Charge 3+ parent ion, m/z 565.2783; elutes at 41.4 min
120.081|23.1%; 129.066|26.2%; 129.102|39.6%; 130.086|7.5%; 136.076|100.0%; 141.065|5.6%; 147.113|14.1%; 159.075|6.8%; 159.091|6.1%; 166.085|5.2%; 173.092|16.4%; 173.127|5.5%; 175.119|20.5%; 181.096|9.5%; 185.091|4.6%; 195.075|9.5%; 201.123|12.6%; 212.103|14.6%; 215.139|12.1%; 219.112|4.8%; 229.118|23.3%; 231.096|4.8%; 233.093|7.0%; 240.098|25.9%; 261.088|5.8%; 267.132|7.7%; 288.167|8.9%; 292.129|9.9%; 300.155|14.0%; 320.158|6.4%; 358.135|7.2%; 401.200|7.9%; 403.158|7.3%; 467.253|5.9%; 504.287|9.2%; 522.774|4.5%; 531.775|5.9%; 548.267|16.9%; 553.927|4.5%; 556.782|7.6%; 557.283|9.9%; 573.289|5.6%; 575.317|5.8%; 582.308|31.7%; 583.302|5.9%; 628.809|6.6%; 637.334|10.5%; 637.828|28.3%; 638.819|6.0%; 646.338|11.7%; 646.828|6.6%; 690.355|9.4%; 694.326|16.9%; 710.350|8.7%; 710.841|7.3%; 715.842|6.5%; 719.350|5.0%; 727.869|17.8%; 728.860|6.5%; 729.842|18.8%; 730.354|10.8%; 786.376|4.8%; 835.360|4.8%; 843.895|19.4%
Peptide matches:
1) [Gln->pyro-Glu]-QQYQTEMEKLREK [0.90]
Mods: cyclisation to pyroglutamate on the N-terminus
Elemental formula: C72H116N20O25S
Error: -0.6 ppm
Explained intensity: 40%
Bonds covered: 4 of 12
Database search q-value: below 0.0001
From protein: Golgin subfamily A member 4 (GOLGA4, Q13439)
Species: Homo sapiens
Residues the ladder does not order: Q1-Q2, T5-E12
Ions assigned: 147.113 is y(1); 582.308 is y(9) 2+; 646.338 is y(10) 2+; 727.869 is y(11) 2+; 240.098 is b(2); 403.158 is b(3); 129.102 is y(1)-H2O; 130.086 is y(1)-NH3; 522.774 is y(8)-H2O 2+; 637.334 is y(10)-H2O 2+; 637.828 is y(10)-NH3 2+; 719.350 is y(11)-NH3 2+; 212.103 is a(2); 136.076 is Y immonium

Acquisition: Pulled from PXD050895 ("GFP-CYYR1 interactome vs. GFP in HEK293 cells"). The sample originates from Homo sapiens. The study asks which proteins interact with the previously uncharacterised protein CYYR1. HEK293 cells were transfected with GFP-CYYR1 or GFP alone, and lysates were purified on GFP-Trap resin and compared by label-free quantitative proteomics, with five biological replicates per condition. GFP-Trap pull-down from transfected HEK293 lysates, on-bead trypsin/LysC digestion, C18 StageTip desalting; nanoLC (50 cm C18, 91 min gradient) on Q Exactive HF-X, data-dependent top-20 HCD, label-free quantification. The protease used was trypsin. Instrument = Q Exactive HF-X; fragmentation = HCD.